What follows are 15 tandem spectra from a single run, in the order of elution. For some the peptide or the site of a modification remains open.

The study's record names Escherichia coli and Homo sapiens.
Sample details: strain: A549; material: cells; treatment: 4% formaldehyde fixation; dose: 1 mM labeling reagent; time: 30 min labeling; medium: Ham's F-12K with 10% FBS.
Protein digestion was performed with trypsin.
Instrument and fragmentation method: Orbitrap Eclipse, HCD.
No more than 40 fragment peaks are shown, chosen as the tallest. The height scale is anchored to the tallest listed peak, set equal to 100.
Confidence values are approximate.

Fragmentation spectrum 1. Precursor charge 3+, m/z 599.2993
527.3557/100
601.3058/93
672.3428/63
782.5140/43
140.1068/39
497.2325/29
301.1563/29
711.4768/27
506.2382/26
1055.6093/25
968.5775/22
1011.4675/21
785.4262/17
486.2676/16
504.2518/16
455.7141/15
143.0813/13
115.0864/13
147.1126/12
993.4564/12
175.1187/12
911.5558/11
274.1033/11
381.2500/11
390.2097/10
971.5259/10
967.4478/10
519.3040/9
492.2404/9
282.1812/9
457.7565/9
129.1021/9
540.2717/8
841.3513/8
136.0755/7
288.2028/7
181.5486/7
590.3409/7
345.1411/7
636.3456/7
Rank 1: K(prop)SNIHC(cam)NTIAPNAGSR (65%); (prop)-KSNIHC(cam)NTIAPNAGSR (15%)
Peaks accounted for for the first candidate:
y1 175.1187
IAP internal 282.1812
y6 2+ 301.1563
y4 390.2097
b7 2+ 455.7141
b8-H2O 2+ 497.2325
y5 504.2518
b8 2+ 506.2382
y6 601.3058
b5 636.3456
y7 672.3428
y8 785.4262
b8-H2O 993.4564
b8 1011.4675

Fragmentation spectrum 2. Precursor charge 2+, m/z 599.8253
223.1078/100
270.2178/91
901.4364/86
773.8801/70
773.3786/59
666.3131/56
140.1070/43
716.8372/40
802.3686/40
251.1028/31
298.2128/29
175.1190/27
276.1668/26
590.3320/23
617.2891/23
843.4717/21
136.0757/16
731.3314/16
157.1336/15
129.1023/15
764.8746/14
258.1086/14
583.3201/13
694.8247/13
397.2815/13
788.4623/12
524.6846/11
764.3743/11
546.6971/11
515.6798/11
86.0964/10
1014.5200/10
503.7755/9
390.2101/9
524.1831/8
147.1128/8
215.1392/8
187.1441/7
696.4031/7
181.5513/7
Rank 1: K(prop)IVANPEDTR (90%)
Peaks accounted for:
L/I immonium 86.0964
a1 157.1336
y1 175.1190
a2 270.2178
y2 276.1668
b2 298.2128
b3 397.2815
y5 617.2891
y6 731.3314
y7 802.3686
y8 901.4364
y9 1014.5200

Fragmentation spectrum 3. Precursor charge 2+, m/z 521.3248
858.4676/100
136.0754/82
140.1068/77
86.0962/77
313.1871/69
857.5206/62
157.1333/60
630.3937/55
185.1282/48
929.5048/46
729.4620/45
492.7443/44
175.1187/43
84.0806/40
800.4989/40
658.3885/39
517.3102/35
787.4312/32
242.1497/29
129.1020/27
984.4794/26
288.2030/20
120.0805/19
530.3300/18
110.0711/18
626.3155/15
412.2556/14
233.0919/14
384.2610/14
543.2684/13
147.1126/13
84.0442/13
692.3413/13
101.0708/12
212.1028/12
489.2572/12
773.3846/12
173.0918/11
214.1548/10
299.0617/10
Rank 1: (prop)-KGAVITQIR (65%); K(prop)GAVITQIR (25%)
Peaks accounted for for the first candidate:
Q-NH3 immonium 84.0442
K-NH3 immonium 84.0806
L/I immonium 86.0962
Q immonium 101.0708
a1 157.1333
y1 175.1187
b1 185.1282
a2 214.1548
b2 242.1497
y2 288.2030
b3 313.1871
a4 384.2610
b4 412.2556
y4 517.3102
y5 630.3937
y6 729.4620
y7 800.4989
y8 857.5206

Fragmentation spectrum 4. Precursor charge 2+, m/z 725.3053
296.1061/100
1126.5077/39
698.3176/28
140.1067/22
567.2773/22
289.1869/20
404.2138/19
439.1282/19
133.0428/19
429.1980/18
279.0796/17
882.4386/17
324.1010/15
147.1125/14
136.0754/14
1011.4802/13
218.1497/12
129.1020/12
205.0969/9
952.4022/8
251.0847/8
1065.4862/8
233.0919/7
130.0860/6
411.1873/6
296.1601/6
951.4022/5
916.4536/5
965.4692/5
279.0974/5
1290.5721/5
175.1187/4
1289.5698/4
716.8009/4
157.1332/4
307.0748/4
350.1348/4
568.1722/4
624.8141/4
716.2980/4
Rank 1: C(cam)YDEK(prop)MYDAAK (90%)
Peaks accounted for:
y1-H2O 129.1020
y1-NH3 130.0860
a1 133.0428
Y immonium 136.0754
y1 147.1125
y2 218.1497
YD internal 279.0974
y3 289.1869
a2 296.1061
b2 324.1010
YDA internal 350.1348
y4 404.2138
DEK(prop)-H2O internal 411.1873
DEK(prop) internal 429.1980
b3 439.1282
y5 567.2773
b4 568.1722
y6 698.3176
prec-H2O 2+ 716.2980
prec-H2O 2+ M+1 716.8009
y7 882.4386
y8 1011.4802
y9 1126.5077
y10 1289.5698
y10 M+1 1290.5721

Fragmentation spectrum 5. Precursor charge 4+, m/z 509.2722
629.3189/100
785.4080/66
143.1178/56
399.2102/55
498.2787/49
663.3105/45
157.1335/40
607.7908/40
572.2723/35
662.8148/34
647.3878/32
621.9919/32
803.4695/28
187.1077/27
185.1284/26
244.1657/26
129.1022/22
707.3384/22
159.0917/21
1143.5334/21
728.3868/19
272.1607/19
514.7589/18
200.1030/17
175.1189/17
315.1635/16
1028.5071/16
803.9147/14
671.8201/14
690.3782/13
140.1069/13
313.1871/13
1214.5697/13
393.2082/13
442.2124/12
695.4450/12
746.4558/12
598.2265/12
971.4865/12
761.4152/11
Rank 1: GITGVEDKESWHGK(prop)PLPK (35%)
Peaks accounted for:
y1-H2O 129.1022
a2 143.1178
W immonium 159.0917
y2 244.1657
b3 272.1607
y16 3+ 621.9919
y6 695.4450
y13 2+ 803.9147

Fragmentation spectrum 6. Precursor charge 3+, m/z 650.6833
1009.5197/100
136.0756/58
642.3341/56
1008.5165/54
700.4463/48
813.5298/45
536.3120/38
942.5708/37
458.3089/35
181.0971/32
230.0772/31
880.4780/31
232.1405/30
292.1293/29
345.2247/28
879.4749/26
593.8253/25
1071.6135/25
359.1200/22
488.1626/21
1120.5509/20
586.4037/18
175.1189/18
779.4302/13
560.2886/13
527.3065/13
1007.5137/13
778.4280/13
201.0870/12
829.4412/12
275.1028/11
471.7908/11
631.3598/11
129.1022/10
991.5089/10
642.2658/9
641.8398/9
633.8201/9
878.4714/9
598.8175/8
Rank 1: unassigned

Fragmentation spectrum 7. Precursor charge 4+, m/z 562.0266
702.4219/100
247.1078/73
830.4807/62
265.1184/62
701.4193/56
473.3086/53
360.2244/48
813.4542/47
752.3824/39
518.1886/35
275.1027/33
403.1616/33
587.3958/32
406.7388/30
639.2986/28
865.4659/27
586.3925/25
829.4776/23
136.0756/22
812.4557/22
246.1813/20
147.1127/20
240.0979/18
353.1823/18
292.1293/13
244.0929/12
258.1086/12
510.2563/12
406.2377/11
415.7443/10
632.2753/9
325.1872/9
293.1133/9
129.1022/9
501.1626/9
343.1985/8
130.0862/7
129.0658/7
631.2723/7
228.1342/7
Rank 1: unidentified

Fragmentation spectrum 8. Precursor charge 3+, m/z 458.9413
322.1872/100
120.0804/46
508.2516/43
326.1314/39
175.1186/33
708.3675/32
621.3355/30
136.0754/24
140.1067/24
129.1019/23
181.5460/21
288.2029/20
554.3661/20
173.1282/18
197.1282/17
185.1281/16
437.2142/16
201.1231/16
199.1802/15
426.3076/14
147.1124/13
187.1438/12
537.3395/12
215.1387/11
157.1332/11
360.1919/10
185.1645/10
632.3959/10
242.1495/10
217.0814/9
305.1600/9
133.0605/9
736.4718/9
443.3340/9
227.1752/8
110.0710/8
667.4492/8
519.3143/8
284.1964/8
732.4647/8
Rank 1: KK(prop)LQLSLADFR (75%); K(prop)KLQLSLADFR (15%)
Peaks accounted for for the first candidate:
F immonium 120.0804
LA-CO internal 157.1332
LS-CO internal 173.1282
y1 175.1186
LA internal 185.1281
LS internal 201.1231
LQ internal 242.1495
y2-NH3 305.1600
y2 322.1872
b3 426.3076
y3 437.2142
y4 508.2516
b4-NH3 537.3395
b4 554.3661
y5 621.3355
b5 667.4492
y6 708.3675
b6-H2O 736.4718

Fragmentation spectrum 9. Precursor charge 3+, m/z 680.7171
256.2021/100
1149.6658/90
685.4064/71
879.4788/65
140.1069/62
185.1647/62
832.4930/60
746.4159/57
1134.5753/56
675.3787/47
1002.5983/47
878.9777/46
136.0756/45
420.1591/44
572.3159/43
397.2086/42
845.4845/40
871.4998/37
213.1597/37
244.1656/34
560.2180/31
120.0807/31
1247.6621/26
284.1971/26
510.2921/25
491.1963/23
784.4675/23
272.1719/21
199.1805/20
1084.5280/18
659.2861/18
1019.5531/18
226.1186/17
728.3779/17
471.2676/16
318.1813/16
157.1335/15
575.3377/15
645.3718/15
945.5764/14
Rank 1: K(prop)VPDK(prop)LLDSSTVTHLFK (40%)
Peaks accounted for:
F immonium 120.0807
a1 157.1335
a2 256.2021
b2 284.1971
PDK(prop) internal 397.2086
PDK(prop)L internal 510.2921
y5 645.3718
y7 845.4845
y15 2+ 878.9777
y15 2+ M+1 879.4788
y9 1019.5531
y10 1134.5753
y11 1247.6621

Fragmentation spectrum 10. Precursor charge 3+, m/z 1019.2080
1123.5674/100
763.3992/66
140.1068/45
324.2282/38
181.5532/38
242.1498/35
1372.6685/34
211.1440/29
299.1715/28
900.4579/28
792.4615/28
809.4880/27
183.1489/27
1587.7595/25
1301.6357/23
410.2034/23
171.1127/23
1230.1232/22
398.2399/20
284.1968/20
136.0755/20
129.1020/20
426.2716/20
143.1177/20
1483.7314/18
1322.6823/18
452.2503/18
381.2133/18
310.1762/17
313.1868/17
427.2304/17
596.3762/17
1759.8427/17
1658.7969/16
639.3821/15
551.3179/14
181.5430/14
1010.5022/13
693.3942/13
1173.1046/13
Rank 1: GILQK(prop)NVPILYTASQAC(cam)LQHPDVAAYK selected as M+1 (90%)
Peaks accounted for:
y1-H2O 129.1020
Y immonium 136.0755
a2 143.1177
b2 171.1127
PI-CO internal 183.1489
PI internal 211.1440
LQ internal 242.1498
b3 284.1968
K(prop)N internal 299.1715
y2 310.1762
QK(prop) internal 313.1868
PIL internal 324.2282
y3 381.2133
K(prop)NV internal 398.2399
LQK(prop) internal 426.2716
QK(prop)N internal 427.2304
y4 452.2503
y5 551.3179
b5 596.3762
b11-H2O 2+ 639.3821
b6-NH3 693.3942
y7 763.3992
b7-NH3 792.4615
b7 809.4880
y8 900.4579
y9-H2O 1010.5022
y20 2+ 1123.5674
y21 2+ 1173.1046
y22 2+ 1230.1232
y11 1301.6357
y12 1372.6685
y14 1587.7595
y15 1658.7969
y16 1759.8427

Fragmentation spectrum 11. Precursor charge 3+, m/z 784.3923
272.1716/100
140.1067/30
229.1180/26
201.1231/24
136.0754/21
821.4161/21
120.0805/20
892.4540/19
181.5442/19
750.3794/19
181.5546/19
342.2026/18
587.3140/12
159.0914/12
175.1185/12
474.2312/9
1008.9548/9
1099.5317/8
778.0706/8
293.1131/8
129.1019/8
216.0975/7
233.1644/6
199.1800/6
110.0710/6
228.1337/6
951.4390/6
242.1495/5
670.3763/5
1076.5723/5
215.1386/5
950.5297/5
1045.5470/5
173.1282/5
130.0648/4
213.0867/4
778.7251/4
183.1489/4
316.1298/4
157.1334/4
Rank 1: DLLLNTMSQEEK(prop)AAYLSDPR selected as M+1 (90%)
Peaks accounted for:
Y immonium 136.0754
y1 175.1185
a2 201.1231
DP internal 213.0867
NT internal 216.0975
LN internal 228.1337
b2 229.1180
y2 272.1716
b3 342.2026
y4 474.2312
y5 587.3140
b6 670.3763
y6 750.3794
y7 821.4161
y8 892.4540
y9 1076.5723

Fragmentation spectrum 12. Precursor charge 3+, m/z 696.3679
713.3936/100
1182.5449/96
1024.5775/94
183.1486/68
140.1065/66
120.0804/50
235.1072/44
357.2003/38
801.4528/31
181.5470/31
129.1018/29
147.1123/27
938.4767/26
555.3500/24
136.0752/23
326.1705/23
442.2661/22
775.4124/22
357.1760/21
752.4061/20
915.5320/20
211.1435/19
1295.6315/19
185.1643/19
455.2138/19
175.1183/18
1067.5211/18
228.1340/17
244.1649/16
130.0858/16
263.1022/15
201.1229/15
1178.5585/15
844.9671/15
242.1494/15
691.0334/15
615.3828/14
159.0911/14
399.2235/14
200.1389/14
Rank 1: DFSMADK(prop)VLPTIPK(prop)EQR (40%)
Peaks accounted for:
F immonium 120.0804
y1 175.1183
a2 235.1072
b2 263.1022
y5 2+ 357.2003
DK(prop)V internal 399.2235
y5 713.3936
y8 1024.5775

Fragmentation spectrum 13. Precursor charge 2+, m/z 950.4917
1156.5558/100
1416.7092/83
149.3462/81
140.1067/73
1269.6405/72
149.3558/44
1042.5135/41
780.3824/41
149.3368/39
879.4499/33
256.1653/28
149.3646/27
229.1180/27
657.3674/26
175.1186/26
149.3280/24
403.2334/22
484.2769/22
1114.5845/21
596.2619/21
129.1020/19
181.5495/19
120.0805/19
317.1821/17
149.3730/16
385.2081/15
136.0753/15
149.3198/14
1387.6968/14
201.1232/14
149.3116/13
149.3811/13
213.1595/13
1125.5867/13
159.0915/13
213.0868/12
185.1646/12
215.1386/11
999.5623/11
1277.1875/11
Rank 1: VEAK(prop)FINYVK(prop)NC(cam)FR (90%)
Peaks accounted for:
F immonium 120.0805
Y immonium 136.0753
y1 175.1186
a2 201.1232
b2 229.1180
AK(prop) internal 256.1653
EAK(prop) internal 385.2081
AK(prop)F internal 403.2334
b4 484.2769
y4 596.2619
y5 780.3824
y6 879.4499
y7 1042.5135
y8 1156.5558
y9 1269.6405
y10 1416.7092

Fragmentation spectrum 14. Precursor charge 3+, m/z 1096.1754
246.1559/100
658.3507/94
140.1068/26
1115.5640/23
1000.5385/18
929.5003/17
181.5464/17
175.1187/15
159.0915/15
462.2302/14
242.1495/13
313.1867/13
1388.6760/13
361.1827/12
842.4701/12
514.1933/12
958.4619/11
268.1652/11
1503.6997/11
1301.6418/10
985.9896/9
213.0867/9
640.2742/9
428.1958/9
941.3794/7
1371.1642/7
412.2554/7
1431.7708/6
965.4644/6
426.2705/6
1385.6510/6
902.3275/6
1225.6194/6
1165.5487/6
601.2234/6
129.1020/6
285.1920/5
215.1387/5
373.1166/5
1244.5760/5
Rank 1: ALGALVDSC(cam)APGLC(cam)PDWDSWDASK(cam)PVTNAR (70%)
Peaks accounted for:
W immonium 159.0915
y1 175.1187
PD internal 213.0867
b3 242.1495
y2 246.1559
PGL internal 268.1652
a4 285.1920
b4 313.1867
C(cam)PD internal 373.1166
b5 426.2705
PGLC(cam) internal 428.1958
PDWD internal 514.1933
PDWDS internal 601.2234
PGLC(cam)PD internal 640.2742
y7 842.4701
y8 929.5003
b10 958.4619
y9 1000.5385
y10 1115.5640
b13 1225.6194
y11 1301.6418
b14 1385.6510
y12 1388.6760
y13 1503.6997

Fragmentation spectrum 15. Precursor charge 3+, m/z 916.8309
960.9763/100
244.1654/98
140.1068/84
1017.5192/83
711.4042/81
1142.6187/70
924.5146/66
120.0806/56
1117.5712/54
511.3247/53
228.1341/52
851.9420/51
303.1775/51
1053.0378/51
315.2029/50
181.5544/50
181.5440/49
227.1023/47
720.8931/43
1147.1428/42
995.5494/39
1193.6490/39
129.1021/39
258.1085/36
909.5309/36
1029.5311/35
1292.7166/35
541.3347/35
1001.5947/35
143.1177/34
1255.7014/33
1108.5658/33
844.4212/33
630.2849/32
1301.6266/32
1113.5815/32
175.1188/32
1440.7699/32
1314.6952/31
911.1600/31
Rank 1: LQAK(prop)DVPVAEEVSALFAGELNPVAPK (40%)
Peaks accounted for:
F immonium 120.0806
y1-H2O 129.1021
y2 244.1654
AGE internal 258.1085
y3 315.2029
y5 511.3247
b6 711.4042
prec-NH3 3+ 911.1600
y9 924.5146
y10 995.5494
y11 1142.6187
y12 1255.7014